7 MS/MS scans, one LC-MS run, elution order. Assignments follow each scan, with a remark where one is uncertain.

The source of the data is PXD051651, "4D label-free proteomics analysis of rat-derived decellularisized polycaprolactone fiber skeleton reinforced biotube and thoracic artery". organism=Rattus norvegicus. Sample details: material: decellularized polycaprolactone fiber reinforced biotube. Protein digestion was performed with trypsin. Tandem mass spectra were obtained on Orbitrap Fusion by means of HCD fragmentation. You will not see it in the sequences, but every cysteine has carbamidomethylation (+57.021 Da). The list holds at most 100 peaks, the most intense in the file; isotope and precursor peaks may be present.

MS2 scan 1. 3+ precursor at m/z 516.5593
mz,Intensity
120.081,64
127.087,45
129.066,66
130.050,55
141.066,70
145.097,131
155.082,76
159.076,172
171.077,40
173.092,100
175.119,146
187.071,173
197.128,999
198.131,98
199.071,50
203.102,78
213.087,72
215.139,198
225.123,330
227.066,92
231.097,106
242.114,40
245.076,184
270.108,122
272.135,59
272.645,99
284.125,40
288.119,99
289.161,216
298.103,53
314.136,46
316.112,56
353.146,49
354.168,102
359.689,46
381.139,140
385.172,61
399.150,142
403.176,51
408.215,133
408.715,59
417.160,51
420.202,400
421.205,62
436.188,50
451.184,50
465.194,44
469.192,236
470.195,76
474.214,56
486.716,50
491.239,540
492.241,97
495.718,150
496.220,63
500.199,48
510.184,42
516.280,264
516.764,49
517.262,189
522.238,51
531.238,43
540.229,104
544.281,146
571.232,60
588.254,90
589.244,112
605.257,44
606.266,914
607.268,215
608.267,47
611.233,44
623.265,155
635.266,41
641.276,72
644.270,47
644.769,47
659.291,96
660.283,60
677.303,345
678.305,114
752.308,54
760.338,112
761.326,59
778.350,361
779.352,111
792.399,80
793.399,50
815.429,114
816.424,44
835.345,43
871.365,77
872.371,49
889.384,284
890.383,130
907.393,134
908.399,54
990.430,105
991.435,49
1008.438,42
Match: no peptide assigned
Observed mass: 1546.656 Da

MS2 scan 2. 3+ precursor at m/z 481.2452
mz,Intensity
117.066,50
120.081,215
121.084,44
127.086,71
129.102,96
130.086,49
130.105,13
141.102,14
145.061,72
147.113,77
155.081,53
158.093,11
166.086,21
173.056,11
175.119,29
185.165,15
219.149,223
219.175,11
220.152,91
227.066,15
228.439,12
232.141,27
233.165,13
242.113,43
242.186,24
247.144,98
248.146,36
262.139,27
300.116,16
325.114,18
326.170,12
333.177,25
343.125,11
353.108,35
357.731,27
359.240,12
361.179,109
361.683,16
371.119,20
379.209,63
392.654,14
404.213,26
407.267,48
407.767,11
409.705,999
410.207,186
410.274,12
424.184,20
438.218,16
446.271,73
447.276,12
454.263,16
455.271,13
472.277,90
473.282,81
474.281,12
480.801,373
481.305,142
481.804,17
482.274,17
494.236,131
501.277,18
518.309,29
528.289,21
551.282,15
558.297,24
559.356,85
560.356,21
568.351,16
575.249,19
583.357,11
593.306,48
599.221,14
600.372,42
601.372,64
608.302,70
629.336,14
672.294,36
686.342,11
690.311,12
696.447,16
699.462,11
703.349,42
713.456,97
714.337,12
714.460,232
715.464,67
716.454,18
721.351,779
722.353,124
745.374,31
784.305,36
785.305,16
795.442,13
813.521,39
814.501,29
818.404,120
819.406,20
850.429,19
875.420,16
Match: SHMDQQGVISAIR
Estimated confidence: 0.65
Observed mass: 1440.714 Da
Ion assignments:
| m/z | ion |
|---|---|
| 559.356 | y5 |
| 446.271 | y4 |
| 784.305 | b7 |
| 175.119 | y1 |
| 560.356 | y5+i |
| 785.305 | b7+i |
| 300.116 | b5^2 |
| 599.221 | b5 |
| 392.654 | b7^2 |
| 447.276 | y4+i |
| 359.240 | y3 |
| 158.093 | y1-NH3 |

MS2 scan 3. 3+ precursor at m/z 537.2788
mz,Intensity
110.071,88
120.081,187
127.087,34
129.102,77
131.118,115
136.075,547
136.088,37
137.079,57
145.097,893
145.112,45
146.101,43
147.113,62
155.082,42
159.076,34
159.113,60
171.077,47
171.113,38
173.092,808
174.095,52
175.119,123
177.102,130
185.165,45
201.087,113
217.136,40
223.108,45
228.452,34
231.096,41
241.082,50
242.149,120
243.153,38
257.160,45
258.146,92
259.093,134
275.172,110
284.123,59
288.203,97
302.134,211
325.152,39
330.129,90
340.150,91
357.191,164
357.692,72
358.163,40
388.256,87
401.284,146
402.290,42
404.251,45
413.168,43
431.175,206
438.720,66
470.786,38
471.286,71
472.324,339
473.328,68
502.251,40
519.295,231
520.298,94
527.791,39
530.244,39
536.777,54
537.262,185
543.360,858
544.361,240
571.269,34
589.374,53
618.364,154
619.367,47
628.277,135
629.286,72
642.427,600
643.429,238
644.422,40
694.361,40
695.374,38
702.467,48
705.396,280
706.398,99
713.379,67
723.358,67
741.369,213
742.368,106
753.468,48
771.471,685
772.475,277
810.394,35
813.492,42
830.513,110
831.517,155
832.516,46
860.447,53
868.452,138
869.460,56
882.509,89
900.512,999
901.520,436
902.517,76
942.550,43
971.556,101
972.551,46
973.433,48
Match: GFQHTGIYSVMIQK picked at isotope +1
Estimated confidence: 0.99
Molecular formula: C73H113N19O20S | Explained intensity: 23% | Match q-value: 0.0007 | Observed mass: 1608.815 Da (M+1 peak)
Ion assignments:
| m/z | ion |
|---|---|
| 136.075 | imm. Y |
| 705.396 | y6 |
| 519.295 | y4 |
| 741.369 | b7 |
| 120.081 | imm. F |
| 618.364 | y5 |
| 868.452 | y7 |
| 628.277 | b6 |
| 177.102 | a2 |
| 275.172 | y2 |
| 742.368 | b7+i |
| 706.398 | y6+i |
| 520.298 | y4+i |
| 258.146 | y2-NH3 |
| 110.071 | imm. H |
| 388.256 | y3 |
| 129.102 | y1-H2O |
| 723.358 | b7-H2O |
| 147.113 | y1 |
| 137.079 | imm. Y+i |
| 869.460 | y7+i |
| 619.367 | y5+i |
| 257.160 | y2-H2O |
| 694.361 | y12-NH3^2 |
| 571.269 | b5 |

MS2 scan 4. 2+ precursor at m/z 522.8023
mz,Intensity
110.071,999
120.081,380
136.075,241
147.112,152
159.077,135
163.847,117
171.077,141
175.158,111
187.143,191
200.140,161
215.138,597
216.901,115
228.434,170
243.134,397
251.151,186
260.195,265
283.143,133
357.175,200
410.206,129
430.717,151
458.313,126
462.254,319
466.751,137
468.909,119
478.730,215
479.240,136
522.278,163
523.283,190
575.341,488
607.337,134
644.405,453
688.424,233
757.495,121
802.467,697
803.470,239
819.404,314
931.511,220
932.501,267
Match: LENIISDLK
Estimated confidence: 0.99
Molecular formula: C46H81N11O16 | Explained intensity: 40% | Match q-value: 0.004 | Observed mass: 1043.590 Da
Ion assignments:
| m/z | ion |
|---|---|
| 802.467 | y7 |
| 215.138 | a2 |
| 575.341 | y5 |
| 243.134 | b2 |
| 462.254 | y4 |
| 260.195 | y2 |
| 803.470 | y7+i |
| 688.424 | y6 |
| 931.511 | y8 |
| 357.175 | b3 |
| 147.112 | y1 |

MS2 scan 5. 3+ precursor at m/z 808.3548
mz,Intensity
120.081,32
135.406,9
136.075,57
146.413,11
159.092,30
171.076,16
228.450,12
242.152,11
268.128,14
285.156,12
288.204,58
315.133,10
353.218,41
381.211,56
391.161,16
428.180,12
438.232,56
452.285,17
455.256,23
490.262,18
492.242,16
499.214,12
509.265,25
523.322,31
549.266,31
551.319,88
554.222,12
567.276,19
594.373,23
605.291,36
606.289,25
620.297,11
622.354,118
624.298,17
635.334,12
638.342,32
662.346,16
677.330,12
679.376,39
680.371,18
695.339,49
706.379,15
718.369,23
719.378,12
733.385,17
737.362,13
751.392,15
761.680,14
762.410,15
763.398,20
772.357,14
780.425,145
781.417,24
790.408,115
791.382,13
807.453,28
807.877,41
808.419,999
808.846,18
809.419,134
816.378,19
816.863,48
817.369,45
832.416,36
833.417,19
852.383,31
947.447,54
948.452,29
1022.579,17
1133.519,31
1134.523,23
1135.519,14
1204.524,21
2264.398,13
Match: GSYTYFAPSN(+0.98)EAWDNLDSDIR picked at isotope +1
Estimated confidence: 0.90
Molecular formula: C107H148N26O39 | Explained intensity: 20% | Observed mass: 2422.043 Da (M+1 peak)
Ion assignments:
| m/z | ion |
|---|---|
| 288.204 | y2 |
| 136.075 | imm. Y |
| 947.447 | y8 |
| 816.863 | y14^2 |
| 817.369 | y14^2+i |
| 832.416 | y7 |
| 605.291 | y5 |
| 120.081 | imm. F |
| 1133.519 | y9 |
| 852.383 | y15^2 |
| 159.092 | imm. W |
| 948.452 | y8+i |
| 606.289 | y5+i |
| 718.369 | y6 |
| 1134.523 | y9+i |
| 833.417 | y7+i |
| 490.262 | y4 |
| 391.161 | b4-H2O |
| 1135.519 | y9+2i |
| 428.180 | internal YTY |
| 719.378 | y6+i |
| 554.222 | b5-H2O |

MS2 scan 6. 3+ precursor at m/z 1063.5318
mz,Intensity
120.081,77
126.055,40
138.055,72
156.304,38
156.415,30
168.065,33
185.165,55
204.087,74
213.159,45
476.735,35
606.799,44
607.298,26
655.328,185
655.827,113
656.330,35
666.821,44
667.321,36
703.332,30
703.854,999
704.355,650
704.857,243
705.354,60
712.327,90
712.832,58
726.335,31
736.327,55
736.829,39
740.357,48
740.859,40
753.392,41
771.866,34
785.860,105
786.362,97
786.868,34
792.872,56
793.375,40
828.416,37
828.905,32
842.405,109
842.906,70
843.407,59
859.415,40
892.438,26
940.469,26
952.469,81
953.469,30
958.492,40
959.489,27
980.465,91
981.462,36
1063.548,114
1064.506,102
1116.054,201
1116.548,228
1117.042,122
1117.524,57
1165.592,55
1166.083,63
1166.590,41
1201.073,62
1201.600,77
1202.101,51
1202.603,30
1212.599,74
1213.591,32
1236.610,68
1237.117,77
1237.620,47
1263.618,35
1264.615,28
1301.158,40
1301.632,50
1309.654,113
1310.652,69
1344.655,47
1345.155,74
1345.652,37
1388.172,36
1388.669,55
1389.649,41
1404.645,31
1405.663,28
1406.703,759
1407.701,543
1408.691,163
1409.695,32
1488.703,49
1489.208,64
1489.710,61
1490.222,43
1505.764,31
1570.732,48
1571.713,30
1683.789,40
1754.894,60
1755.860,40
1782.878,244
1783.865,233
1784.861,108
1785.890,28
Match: no reliable match
Observed mass: 3187.574 Da

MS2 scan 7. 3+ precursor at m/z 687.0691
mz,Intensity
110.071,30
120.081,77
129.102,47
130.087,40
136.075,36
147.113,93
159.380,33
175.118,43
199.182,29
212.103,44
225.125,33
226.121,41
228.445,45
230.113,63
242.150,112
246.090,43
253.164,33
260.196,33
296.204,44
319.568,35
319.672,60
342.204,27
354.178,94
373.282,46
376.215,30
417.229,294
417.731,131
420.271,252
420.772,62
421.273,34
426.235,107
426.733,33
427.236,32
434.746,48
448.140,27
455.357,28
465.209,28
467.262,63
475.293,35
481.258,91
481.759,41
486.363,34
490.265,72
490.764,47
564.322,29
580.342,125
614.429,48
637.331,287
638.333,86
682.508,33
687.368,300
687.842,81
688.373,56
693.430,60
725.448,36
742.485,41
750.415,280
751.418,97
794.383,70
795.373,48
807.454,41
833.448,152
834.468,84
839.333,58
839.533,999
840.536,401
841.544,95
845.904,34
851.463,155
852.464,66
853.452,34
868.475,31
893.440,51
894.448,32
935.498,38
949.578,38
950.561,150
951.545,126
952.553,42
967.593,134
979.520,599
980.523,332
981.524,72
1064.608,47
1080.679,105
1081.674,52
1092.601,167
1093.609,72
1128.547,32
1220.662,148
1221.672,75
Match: (+26.02)-LRPEDITQIQPQQLLLK
Estimated confidence: 0.75
Observed mass: 2058.185 Da
Ion assignments:
| m/z | ion |
|---|---|
| 839.533 | y7 |
| 979.520 | b8 |
| 840.536 | y7+i |
| 980.523 | b8+i |
| 417.229 | b7-H2O^2 |
| 637.331 | b5 |
| 750.415 | b6 |
| 420.271 | y7^2 |
| 1092.601 | b9 |
| 851.463 | b7 |
| 833.448 | b7-H2O |
| 950.561 | y8-NH3 |
| 1220.662 | b10 |
| 967.593 | y8 |
| 417.731 | b7-H2O^2+i |
| 951.545 | y16-H2O^2 |
| 580.342 | internal PQQLL |
| 242.150 | internal QI |
| 426.235 | b7^2 |
| 1080.679 | y9 |
| 751.418 | b6+i |
| 841.544 | y7+2i |
| 354.178 | internal QPQ |
| 147.113 | y1 |
| 481.258 | b8-H2O^2 |
| 638.333 | b5+i |
| 1221.672 | b10+i |
| 490.265 | b8^2 |
| 981.524 | b8+2i |
| 1093.609 | b9+i |
| 852.464 | b7+i |
| 230.113 | internal TQ |
| 467.262 | internal QIQP |
| 420.772 | y7^2+i |
| 693.430 | internal PQQLLL |
| 1081.674 | y9+i |
| 614.429 | y5 |
| 490.764 | b8^2+i |
| 1064.608 | a9 |
| 129.102 | y1-H2O |
| 373.282 | y3 |
| 212.103 | internal TQ-H2O |
| 226.121 | internal QP |
| 481.759 | b8-H2O^2+i |
| 742.485 | y6 |
| 130.087 | y1-NH3 |
| 725.448 | y6-NH3 |
| 421.273 | y7^2+2i |
| 486.363 | y4 |
| 426.733 | b7^2+i |
| 260.196 | y2 |
| 427.236 | b7^2+2i |